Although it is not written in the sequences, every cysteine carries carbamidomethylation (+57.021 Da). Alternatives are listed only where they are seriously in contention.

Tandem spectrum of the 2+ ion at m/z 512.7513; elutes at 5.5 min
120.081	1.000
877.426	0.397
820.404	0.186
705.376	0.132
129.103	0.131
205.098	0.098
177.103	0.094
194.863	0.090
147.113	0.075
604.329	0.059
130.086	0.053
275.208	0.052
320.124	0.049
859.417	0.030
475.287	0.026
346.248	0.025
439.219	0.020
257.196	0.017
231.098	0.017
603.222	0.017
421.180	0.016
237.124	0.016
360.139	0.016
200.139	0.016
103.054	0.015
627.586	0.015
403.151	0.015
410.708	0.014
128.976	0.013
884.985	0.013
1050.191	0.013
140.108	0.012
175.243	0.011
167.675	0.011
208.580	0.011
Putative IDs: {"FGDTEEAKK": 0.99}
Mods: none | Formula: C44H69N11O17 | Precursor mass error: +0.7 ppm | Explained intensity: 90% | Cleavages seen: 8 of 8
Marked peaks: F immonium 120.081, y(1)-H2O 129.103, y(1)-NH3 130.086, y(1) 147.113, a(2) 177.103, internal-AK 200.139, b(2) 205.098, internal-TE 231.098, y(2)-H2O 257.196, y(2) 275.208, b(3) 320.124, y(3) 346.248, internal-TEE 360.139, y(7)++ 410.708, y(8)++ 439.219, y(4) 475.287, y(5) 604.329, y(6) 705.376, y(7) 820.404, y(8)-H2O 859.417, y(8) 877.426

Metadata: The sample was prepared from Homo sapiens. Recorded for this sample: material: serum. Note that fragmentation was by HCD.